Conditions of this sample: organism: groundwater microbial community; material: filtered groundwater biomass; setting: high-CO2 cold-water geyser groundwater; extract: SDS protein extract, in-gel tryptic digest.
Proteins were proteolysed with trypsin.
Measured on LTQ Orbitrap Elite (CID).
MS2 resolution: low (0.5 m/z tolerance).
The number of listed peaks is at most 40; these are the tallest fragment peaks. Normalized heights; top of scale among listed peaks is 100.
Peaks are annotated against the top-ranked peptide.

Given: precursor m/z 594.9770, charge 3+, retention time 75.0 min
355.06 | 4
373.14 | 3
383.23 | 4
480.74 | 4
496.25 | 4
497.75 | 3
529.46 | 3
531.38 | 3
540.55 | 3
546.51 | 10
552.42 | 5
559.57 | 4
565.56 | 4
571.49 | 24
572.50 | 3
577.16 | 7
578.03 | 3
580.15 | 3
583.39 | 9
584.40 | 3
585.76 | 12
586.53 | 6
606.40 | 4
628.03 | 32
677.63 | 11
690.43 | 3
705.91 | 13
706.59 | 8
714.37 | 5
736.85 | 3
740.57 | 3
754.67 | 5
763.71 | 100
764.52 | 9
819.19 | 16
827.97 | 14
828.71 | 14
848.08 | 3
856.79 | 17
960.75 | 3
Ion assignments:
  763.71 y14²⁺
  628.03 y11²⁺
  571.49 y10²⁺ or y16³⁺
  856.79 y16²⁺
  819.19 y15-H2O²⁺
  827.97 y15²⁺
  705.91 y13²⁺
  677.63 y12²⁺
  546.51 y15-H2O³⁺
  355.06 b4-H2O
  497.75 y9²⁺
  373.14 b4
Ranked matches:
#1 AGEN[+0.9840]GVLFAAVVNDLHR, probability 0.98
Mods: deamidation on N4; Chemical formula: C78H123N23O25; Theoretical neutral mass: 1781.9060 Da; Bonds covered: 7 of 16